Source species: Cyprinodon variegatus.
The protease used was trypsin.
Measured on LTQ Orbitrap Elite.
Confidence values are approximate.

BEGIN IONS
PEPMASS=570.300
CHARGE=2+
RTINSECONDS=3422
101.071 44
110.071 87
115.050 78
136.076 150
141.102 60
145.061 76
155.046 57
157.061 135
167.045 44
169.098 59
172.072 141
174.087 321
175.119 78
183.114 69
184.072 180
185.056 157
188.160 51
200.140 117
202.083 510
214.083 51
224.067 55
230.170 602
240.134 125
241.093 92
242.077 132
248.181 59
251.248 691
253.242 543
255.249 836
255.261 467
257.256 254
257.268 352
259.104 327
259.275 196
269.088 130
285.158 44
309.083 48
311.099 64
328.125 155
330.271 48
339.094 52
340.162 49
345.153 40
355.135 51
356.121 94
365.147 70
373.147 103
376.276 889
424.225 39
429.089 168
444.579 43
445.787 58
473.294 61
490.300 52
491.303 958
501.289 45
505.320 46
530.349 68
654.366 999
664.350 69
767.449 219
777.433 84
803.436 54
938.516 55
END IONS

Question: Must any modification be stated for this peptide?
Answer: Modified: yes (a TMT 6/10/11-plex tag on K8).

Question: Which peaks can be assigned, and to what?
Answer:
- 376.276: y1 +K[+229.1629]
- 491.303: y2 +D
- 654.366: y3 +Y
- 767.449: y4 +L
- 938.516: y6 +GN
- 202.083: b2 +NS
- 259.104: b3 +G
- 373.147: b4 +N
- 473.294: y2-H2O
- 184.072: b2-H2O
- 185.056: b2-NH3
- 241.093: b3-H2O
- 242.077: b3-NH3
- 355.135: b4-H2O
- 356.121: b4-NH3
- 174.087: a2
- 345.153: a4
- 145.061: internal SG
- 172.072: internal GN
- 285.158: internal GNL
- 136.076: imm. Y
- 230.170: whole tag

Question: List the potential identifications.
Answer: NSGNLYDK[+229.1629] - 99%